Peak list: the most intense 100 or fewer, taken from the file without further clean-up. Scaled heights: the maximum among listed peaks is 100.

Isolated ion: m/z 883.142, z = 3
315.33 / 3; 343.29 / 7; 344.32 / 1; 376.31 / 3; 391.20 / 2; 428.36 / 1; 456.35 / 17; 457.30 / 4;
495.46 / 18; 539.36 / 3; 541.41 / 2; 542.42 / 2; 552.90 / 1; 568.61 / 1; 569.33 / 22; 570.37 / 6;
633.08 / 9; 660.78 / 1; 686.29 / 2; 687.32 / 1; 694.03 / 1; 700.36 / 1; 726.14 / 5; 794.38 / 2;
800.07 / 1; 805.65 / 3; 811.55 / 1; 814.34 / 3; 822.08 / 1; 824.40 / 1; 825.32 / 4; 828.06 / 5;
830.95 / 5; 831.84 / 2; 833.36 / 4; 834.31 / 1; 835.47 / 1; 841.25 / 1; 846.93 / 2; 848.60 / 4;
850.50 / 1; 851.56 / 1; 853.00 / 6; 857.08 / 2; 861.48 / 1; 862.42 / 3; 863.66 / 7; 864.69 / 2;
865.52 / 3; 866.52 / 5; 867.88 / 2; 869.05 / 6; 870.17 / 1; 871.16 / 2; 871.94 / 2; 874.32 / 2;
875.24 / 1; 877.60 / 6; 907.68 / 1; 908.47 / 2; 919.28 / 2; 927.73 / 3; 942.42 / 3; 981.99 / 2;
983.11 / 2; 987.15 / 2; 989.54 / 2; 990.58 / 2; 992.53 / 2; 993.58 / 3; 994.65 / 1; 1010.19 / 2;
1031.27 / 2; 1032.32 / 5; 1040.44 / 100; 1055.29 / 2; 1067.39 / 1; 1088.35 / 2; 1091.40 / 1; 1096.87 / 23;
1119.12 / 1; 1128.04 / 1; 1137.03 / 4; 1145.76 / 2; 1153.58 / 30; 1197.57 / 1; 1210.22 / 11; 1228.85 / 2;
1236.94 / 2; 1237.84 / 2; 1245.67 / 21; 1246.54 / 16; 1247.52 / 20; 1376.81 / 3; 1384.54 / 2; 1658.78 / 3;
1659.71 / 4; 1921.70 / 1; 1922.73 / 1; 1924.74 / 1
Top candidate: [+229.1629]-LLLPQQAGFGEC[+57.0215]DRFFYK[+229.1629] [confident, 99%]
Molecular formula: C118[13C]8H189N27[15N]2O31S
Calculated monoisotopic mass: 2646.4034 Da
Share of listed intensity explained: 61%
Cleavages seen: 13 of 17
Protein: Endonuclease domain-containing 1 protein (Endod1, Q8C522)
Residues: 23-40
Taxon: Mus musculus
Neutral mass: 2646.404 Da
Fragment ions: y1 = 376.31, y2 = 539.36, y3 = 686.29, y4 = 833.36, y5 = 989.54, y5 2+ = 495.46, y7 2+ = 633.08, y9 2+ = 726.14, y11 2+ = 828.06, y12 2+ = 863.66, y13 2+ = 927.73, y15 2+ = 1040.44, y16 2+ = 1096.87, y17 2+ = 1153.58, b1 = 343.29, b2 = 456.35, b3 = 569.33, b5 = 794.38, b7 = 993.58, b13 = 1658.78, y7-NH3 = 1247.52, a1 = 315.33, b2 isotope = 457.30, b3 isotope = 570.37, y3 isotope = 687.32, y4 isotope = 834.31, b7 isotope = 994.65, b13 isotope = 1659.71

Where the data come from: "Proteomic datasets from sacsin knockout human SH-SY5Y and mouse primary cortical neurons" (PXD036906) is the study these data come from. Organism: Mus musculus. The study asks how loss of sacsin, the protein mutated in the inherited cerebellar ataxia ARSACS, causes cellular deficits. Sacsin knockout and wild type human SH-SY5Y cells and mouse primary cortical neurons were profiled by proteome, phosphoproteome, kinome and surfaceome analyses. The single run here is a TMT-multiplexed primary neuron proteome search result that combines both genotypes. Lysates acetone precipitated, reduced, alkylated, trypsin digested, TMT labelled and mixed, high pH reversed-phase fractionated into 24 concatenated fractions; nanoLC C18 on Orbitrap Fusion Lumos in SPS-MS3 mode. The digestion used trypsin. The method of fragmentation was CID. Low-resolution MS/MS; allow 0.5 m/z on fragment masses.